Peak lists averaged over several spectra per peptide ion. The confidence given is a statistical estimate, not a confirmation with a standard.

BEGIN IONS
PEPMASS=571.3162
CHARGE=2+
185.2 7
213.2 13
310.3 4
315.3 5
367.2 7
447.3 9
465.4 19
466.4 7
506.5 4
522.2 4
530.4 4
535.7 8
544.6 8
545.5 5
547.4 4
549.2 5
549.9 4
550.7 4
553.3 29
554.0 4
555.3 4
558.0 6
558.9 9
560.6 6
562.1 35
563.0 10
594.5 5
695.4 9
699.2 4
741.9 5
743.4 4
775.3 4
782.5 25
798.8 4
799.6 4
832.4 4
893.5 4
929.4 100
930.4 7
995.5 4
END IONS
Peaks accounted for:
* 310.3 = y(2)+ +YK
* 367.2 = y(3)+ +G
* 594.5 = y(5)+ +QV
* 695.4 = y(6)+ +T
* 782.5 = y(7)+ +S
* 929.4 = y(8)+ +F
* 465.4 = y(8)++
* 213.2 = b(2)+ +VL
* 447.3 = b(4)+ +FS
* 775.3 = b(7)+ +TQV
* 832.4 = b(8)+ +G
* 995.5 = b(9)+ +Y
* 530.4 = b(5)-H2O+
* 185.2 = a(2)+
* 562.1 = p-H2O++
* 930.4 = y(8)+ isotope
Hits:
  VLFSTQVGYK	99%
Modifications: none
Explained intensity: 63%
Source protein: Cell wall integrity protein scw1 (scw1, O74452)
Species: Schizosaccharomyces pombe
Residues whose order the peaks leave open: V1-L2, Q6-V7

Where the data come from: Organism: Schizosaccharomyces pombe. Fragmentation was carried out by CID. Fragments were measured at unit resolution, so match them within 0.5 m/z.